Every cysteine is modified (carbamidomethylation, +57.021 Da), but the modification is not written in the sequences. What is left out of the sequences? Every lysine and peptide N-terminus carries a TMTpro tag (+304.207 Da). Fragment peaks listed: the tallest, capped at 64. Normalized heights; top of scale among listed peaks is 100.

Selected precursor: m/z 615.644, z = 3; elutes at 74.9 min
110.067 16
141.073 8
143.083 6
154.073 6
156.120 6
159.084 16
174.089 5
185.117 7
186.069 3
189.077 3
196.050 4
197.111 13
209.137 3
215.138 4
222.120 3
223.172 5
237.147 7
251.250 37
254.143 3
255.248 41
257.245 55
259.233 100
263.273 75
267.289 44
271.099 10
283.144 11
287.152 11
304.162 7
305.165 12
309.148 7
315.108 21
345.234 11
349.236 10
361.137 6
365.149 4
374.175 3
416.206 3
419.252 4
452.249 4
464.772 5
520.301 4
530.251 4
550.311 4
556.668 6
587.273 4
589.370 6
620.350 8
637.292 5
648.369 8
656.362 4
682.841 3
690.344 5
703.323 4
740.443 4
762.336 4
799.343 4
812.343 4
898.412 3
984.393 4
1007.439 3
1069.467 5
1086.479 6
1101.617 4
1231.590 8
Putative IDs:
  NTQINNT[Dehydrated]WGPEER [unlikely]
Precursor neutral mass: 1843.910 Da
Assignments:
- y2 +ER, 304.162
- y4 +PE, 530.251
- y5 +G, 587.273
- b1 +N, 419.252
- b2 +T, 520.301
- b3 +Q, 648.369

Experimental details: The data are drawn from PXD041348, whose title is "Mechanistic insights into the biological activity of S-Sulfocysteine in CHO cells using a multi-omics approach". Organism(s): Cricetulus griseus. Conditions of this sample: run type: fraction series; strain: CHO-K1 GS; material: cells; extract: tryptic peptides, high pH reversed-phase fraction; fraction: fraction 2. The proteins underwent trypsin digestion. The instrument was timsTOF Pro.